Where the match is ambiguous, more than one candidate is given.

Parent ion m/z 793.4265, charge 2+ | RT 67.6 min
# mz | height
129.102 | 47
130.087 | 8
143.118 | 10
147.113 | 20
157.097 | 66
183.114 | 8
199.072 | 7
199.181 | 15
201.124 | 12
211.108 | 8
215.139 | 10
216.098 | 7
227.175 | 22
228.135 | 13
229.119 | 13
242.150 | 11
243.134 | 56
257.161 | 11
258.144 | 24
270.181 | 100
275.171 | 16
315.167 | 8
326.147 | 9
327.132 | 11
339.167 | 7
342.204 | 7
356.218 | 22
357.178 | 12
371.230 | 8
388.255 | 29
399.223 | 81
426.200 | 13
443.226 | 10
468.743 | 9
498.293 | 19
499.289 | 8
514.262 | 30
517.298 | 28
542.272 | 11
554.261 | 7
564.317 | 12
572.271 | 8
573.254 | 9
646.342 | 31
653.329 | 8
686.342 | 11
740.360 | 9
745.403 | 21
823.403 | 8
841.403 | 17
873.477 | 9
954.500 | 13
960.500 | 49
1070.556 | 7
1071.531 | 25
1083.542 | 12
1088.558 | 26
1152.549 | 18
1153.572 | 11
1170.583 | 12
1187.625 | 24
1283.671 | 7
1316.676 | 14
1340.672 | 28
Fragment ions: 270.181 -> b2 | 399.223 -> b3 | 157.097 -> b1 | 243.134 -> int(LE) | 960.500 -> y8 | 129.102 -> a1 | 646.342 -> y5 | 388.255 -> y3 | 517.298 -> y4 | 1088.558 -> y9 | 1071.531 -> y9-NH3 | 258.144 -> y2-NH3 | 1187.625 -> y10 | 745.403 -> y6 | 147.113 -> y1 | 498.293 -> b4 | 275.171 -> y2 | 1316.676 -> y11 | 228.135 -> int(VQ) | 229.119 -> int(EV) | 357.178 -> int(EVQ) | 201.124 -> int(EV-CO) | 242.150 -> int(LQ) | 257.161 -> y2-H2O | 215.139 -> int(LE-CO) | 443.226 -> int(VQSQ) | 130.087 -> y1-NH3 | 499.289 -> y4-H2O | 315.167 -> int(VQS) | 371.230 -> a3 | 211.108 -> int(EV-H2O) | 339.167 -> int(EVQ-H2O) | 342.204 -> int(LEV) | 216.098 -> int(QS) | 1070.556 -> y9-H2O
Proposed peptide: [Carbamyl]-LLEVQSQVEELQK - 99%
Formula: C68H116N18O25
Monoisotopic mass: 1584.8359 Da
Explained intensity: 70%
Source protein: Protein Hook homolog 3 (HOOK3, Q86VS8)
Location: 517-529
Order not shown by the fragments: S6-Q7

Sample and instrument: The sample was sourced from Homo sapiens. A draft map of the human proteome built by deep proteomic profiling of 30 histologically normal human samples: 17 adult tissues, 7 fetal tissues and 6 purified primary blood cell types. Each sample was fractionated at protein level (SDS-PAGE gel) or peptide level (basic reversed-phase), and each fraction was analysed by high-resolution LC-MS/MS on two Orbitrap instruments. The sample: clinical group: histologically normal; time: adult; material: monocytes; extract: basic reversed-phase peptide fractionation; method: basic reversed-phase fractionation, LTQ Orbitrap Elite; fraction: 09. Peptides were produced with trypsin as the protease. The technique used to fragment the peptides was HCD.